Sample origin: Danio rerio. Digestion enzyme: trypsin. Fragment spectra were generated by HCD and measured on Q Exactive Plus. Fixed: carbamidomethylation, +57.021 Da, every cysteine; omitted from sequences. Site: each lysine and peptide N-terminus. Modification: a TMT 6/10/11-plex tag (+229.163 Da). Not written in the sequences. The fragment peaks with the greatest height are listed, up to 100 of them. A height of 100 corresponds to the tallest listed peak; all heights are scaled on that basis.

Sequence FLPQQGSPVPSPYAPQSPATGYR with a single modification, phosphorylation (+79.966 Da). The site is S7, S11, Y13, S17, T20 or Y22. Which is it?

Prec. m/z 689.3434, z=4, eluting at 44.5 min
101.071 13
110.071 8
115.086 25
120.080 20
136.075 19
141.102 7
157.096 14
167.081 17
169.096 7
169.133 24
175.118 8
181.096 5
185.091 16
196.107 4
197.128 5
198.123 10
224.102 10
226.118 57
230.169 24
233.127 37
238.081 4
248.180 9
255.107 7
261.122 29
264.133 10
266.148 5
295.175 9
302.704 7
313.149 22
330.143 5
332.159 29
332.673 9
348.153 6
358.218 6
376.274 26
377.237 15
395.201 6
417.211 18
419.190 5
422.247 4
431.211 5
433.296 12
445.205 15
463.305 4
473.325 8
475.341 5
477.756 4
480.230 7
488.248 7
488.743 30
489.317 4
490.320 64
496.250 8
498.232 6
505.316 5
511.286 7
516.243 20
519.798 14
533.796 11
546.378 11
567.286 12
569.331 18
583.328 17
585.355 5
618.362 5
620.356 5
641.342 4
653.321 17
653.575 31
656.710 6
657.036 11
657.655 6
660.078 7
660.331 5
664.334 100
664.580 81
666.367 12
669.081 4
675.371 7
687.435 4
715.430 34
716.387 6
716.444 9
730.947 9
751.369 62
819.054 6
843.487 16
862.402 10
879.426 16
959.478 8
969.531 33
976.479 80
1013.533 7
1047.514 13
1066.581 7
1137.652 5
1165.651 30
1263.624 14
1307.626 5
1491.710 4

S7 is the modified position, so the peptide reads FLPQQGS(ph)PVPSPYAPQSPATGYR. ion(s): b9 at 1263.624 and y14 at 1491.710 | fits: S7 | does not fit: S11. Agreement with b9 at 1263.624, y12 at 1307.626 and y14 at 1491.710 is found for S7 but not for Y13. y9^2 at 488.743, y7 at 751.369 and y9 at 976.479 will fit S7 but will not fit S17.

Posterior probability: 99%
Assigned peaks: 664.334 is y6 | 976.479 is y9 | 490.320 is b2 | 751.369 is y7 | 226.118 is int PQ | 233.127 is int PY-28 | 715.430 is b4 | 969.531 is b7-98 | 488.743 is y9^2 | 1165.651 is b9-98 | 261.122 is int PY | 332.159 is int PYA | 230.169 is intact tag | 169.133 is int PV-28 | 313.149 is int PQS | 516.243 is int PSPYA | 120.080 is F immonium | 136.075 is Y immonium | 167.081 is int PS-18 | 843.487 is b5 | 879.426 is y8 | 185.091 is int PS | 445.205 is int PSPY | 377.237 is b1 | 157.096 is int PS-28 | 1263.624 is b9 | 1047.514 is y10 | 101.071 is Q immonium | 567.286 is y5 | 198.123 is int PQ-28 | 862.402 is y8-17 | 332.673 is y6^2 | 496.250 is y4 | 175.118 is y1 | 169.096 is int AP | 1066.581 is b8-98 | 480.230 is y9-17^2 | 141.102 is int AP-28 | 348.153 is int SPY | 395.201 is y3 | 197.128 is int PV | 330.143 is int SPY-18 | 1307.626 is y12 | 419.190 is int SPYA | 431.211 is y8-18^2 | 1491.710 is y14 | 687.435 is a4